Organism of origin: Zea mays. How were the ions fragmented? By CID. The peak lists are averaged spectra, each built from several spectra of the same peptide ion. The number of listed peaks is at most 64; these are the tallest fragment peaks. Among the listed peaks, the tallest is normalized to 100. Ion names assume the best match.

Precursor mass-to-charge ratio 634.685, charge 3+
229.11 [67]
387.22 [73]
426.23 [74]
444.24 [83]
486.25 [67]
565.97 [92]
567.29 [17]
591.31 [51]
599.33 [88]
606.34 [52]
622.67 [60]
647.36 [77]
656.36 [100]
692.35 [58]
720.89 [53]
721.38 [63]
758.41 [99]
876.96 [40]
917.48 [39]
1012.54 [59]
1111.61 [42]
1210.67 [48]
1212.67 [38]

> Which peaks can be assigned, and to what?
229.11 b2; 387.22 y4; 426.23 y5-H2O; 444.24 y5; 486.25 b5; 591.31 y6; 599.33 b6; 647.36 b13-H2O++; 656.36 b13++; 692.35 y7; 720.89 b14-H2O++; 721.38 b14-NH3++; 758.41 b15++; 876.96 b18-H2O++; 1012.54 b10; 1111.61 b11; 1210.67 b12

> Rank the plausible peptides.
VETGVIKPGMVVTFGPTGL
Confidence: 99%

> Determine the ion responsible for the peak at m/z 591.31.
The peak at m/z 591.31 is y6: the last 6 residues (FGPTGL), charge 1+.